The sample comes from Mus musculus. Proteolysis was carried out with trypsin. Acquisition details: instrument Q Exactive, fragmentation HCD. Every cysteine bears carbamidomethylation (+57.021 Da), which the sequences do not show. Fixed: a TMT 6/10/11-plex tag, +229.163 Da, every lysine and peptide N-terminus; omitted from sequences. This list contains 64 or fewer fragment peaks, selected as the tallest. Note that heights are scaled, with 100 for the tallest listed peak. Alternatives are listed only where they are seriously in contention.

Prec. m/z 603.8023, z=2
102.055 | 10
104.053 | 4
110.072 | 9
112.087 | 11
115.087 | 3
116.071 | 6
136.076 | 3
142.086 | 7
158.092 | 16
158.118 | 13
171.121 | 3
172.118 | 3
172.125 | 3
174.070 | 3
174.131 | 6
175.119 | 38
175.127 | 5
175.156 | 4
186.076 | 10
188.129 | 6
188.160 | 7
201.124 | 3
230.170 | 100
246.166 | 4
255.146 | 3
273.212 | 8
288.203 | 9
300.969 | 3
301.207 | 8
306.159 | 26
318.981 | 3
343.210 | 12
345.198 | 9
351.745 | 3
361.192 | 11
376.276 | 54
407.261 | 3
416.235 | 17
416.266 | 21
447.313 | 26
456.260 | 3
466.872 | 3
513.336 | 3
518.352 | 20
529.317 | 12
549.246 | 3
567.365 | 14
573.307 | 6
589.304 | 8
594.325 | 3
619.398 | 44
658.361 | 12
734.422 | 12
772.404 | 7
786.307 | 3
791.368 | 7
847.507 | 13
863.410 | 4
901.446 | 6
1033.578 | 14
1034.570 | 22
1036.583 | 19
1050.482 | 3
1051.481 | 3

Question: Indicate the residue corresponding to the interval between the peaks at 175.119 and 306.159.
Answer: A gap of 131.040 fits methionine (M), residue mass 131.040.

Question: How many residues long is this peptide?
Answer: 8 residues.

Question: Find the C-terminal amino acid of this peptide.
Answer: Arginine, i.e. R.

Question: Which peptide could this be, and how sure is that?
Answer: ADLENEMR
Conf.: 0.99

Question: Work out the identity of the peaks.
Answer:
175.119 → y1
306.159 → y2
549.246 → y4
791.368 → y6
301.207 → b1
416.235 → b2
529.317 → b3
658.361 → b4
772.404 → b5
901.446 → b6
158.092 → y1-NH3
273.212 → a1
102.055 → imm E
104.053 → imm M
112.087 → imm R-NH3
230.170 → cleaved tag

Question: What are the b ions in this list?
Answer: b1, b2, b3, b4, b5 and b6.

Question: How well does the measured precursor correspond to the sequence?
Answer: Theoretical m/z = 603.8029, thus error = -1.1 ppm.

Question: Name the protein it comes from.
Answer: GTP-binding protein 4 (Gtpbp4, Q99ME9), residues 518 to 525.